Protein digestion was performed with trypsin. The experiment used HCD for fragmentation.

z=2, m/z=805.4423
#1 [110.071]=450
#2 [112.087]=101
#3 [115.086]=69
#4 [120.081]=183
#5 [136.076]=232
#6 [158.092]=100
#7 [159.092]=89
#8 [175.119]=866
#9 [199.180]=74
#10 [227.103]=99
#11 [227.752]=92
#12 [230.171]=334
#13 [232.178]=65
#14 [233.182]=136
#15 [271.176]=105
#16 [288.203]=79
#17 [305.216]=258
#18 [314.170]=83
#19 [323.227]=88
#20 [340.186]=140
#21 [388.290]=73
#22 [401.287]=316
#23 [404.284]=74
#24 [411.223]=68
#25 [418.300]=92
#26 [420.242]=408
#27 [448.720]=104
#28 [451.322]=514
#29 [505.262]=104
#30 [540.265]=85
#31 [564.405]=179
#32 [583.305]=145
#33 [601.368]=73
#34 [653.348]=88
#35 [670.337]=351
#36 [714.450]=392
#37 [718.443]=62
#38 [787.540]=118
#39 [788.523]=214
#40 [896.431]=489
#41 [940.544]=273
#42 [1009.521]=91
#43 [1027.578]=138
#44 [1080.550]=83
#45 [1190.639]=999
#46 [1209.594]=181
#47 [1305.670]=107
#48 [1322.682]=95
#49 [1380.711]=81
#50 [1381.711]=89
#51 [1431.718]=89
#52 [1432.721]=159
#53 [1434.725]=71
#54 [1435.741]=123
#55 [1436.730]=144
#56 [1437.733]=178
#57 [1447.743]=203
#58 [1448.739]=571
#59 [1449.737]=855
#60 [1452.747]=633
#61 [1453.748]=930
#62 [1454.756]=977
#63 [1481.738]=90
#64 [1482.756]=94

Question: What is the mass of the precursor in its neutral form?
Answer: 1608.870 Da, calculated as (m/z − 1.00728) × 2.

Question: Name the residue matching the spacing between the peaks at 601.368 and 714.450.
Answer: Taking the difference yields 113.082, in agreement with leucine or isoleucine (L/I), residue mass 113.084.

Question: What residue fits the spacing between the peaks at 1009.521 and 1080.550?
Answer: Peak-to-peak difference 71.029; matches alanine (A), residue mass 71.037.

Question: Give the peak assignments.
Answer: y1 = 175.119, y2 = 288.203, y3 = 401.287, y5 = 601.368, y6 = 714.450, y8 = 940.544, y9 = 1027.578, y10 = 1190.639, b1 = 420.242, b2 = 583.305, b3 = 670.337, b5 = 896.431, b6 = 1009.521, b7 = 1080.550, b8 = 1209.594, b9 = 1322.682, y1-17 = 158.092, y2-17 = 271.176, internal ELA = 314.170, internal PEL = 340.186, internal PELA = 411.223, internal PELAE = 540.265, internal PELAEL = 653.348, Imm-R-17 = 112.087, Imm-Y = 136.076, whole tag = 305.216

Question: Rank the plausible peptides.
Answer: {"[TMTpro]-DYSPELAELIR": 0.99}

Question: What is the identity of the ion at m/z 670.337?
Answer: m/z 670.337 corresponds to b3, i.e. the first 3 residues (DYS), charge 1+.